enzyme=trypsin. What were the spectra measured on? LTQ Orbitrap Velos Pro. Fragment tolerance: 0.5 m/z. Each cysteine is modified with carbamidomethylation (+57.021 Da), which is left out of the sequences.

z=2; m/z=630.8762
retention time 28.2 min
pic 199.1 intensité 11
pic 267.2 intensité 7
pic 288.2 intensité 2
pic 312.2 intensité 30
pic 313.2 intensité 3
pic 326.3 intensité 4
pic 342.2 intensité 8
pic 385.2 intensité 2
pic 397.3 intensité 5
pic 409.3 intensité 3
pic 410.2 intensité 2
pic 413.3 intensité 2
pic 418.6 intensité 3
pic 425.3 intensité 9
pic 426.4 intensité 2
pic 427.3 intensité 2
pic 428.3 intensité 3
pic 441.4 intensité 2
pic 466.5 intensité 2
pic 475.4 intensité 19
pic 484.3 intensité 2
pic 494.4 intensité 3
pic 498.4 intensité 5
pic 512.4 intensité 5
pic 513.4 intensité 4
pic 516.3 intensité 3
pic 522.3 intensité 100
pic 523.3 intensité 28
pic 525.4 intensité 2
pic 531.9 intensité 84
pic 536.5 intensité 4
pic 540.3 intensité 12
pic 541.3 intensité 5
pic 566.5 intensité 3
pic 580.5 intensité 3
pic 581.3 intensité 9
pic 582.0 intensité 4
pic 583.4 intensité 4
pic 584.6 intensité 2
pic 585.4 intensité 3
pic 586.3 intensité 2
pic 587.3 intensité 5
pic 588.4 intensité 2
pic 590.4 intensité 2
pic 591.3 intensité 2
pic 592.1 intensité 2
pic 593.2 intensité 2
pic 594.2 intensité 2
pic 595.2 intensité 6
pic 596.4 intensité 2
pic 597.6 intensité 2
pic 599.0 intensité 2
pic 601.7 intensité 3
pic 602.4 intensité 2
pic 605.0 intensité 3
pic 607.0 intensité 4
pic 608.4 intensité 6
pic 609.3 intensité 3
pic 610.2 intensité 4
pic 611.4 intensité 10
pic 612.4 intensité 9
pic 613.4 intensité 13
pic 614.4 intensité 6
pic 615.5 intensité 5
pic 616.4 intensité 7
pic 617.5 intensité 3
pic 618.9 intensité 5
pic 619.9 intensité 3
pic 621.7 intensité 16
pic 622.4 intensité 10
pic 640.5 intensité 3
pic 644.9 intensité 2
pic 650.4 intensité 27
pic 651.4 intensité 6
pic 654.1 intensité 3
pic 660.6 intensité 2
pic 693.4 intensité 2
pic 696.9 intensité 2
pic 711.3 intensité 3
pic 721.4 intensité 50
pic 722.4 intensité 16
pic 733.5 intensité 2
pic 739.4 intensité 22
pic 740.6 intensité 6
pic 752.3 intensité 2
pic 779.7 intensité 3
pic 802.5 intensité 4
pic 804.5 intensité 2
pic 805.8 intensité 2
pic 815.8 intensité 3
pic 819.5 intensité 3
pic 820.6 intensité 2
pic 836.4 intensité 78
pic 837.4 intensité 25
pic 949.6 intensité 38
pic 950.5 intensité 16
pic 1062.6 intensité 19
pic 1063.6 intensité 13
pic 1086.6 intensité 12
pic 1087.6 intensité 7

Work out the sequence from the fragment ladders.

The neutral mass of the precursor (m/z 630.8762, 2+) is 1259.738 Da.

The y series goes from the C-terminus, and its starting value is water plus a proton (19.018):
y 522.3: +503.3 = residues not identified by this step
y 650.4: +128.1 = K/Q
y 721.4: +71.0 = A
y 836.4: +115.0 = D
y 1062.6: +226.2 = a gap, perhaps E + P, or L/I + L/I
Remainder from the last y ion to MH+: 198.1 = a gap, perhaps P + T, or V + V

From the N-terminus, the b series, with one proton (1.007) as its origin:
b2 199.1: +198.1 = a gap, perhaps P + T, or V + V
b 540.3: +341.2 = residues not identified by this step
b 611.4: +71.1 = A
b 739.4: +128.0 = K/Q
b 1086.6: +347.2 = residues not identified by this step
The gap from the last b ion to the whole peptide (MH+, less water) is 156.1, which corresponds to R

Result: <198.1><226.2>DA(K/Q)<347.2>R, incomplete where a mass is shown.

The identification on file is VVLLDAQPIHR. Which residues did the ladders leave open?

VV weighs 198.137, for the gap of 198.1.
LL weighs 226.168, for the gap of 226.2.
PIH weighs 347.196, for the gap of 347.2.
Its calculated mass is 1259.735 Da, and the precursor gives 1259.738.

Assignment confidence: 99%
Fragment matches: y4 = 522.3; y9++ = 531.9; y7 = 836.4; y6 = 721.4; y8 or b9 = 949.6; y2 or b3 = 312.2; y4 isotope = 523.3; y5 = 650.4; y7 isotope = 837.4; b7 = 739.4; y8++ = 475.4; y9 = 1062.6; p-H2O++ = 621.7; y9 isotope = 1063.6; b10 = 1086.6; b5 = 540.3; b2 = 199.1; b6 = 611.4; y10++ = 581.3; y3 or b4 = 425.3; b10 isotope = 1087.6; y5 isotope = 651.4; b7 isotope = 740.6; a4 = 397.3; b5 isotope = 541.3; a6 = 583.4